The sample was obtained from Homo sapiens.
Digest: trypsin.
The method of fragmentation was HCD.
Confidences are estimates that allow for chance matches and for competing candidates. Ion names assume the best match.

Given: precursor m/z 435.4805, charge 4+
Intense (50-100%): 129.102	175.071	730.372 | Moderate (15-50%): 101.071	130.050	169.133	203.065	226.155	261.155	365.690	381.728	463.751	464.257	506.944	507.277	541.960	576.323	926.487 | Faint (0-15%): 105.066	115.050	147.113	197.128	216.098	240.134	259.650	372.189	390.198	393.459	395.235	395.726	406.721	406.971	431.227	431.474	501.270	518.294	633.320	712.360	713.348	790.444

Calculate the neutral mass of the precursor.
Multiplying (m/z − 1.00728) by 4 gives a neutral mass of 1737.893 Da.

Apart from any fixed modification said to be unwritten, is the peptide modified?
The answer is no.

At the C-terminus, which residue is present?
K, that is, lysine.

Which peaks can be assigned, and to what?
- y1 +K, 147.11
- y2 +N, 261.16
- y3 +E, 390.20
- y4 +K, 518.29
- y4++, 259.65
- y5 +D, 633.32
- y6 +P, 730.37
- y6++, 365.69
- y8 +PV, 926.49
- y8++, 463.75
- y10++ +PK, 576.32
- y14+++, 541.96
- y14++++, 406.72
- b2 +DS, 203.07
- y1-H2O, 129.10
- y3-H2O, 372.19
- y4-NH3, 501.27
- y6-H2O, 712.36
- y6-NH3, 713.35
- a2, 175.07
- parent-NH3++++, 431.23
- PV-CO internal, 169.13
- PV internal, 197.13
- SQ internal, 216.10
- KP internal, 226.16
- imm. Q, 101.07
- y14++++ 13C, 406.97

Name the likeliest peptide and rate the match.
DSQEKPKPVPDKENK - high, 99%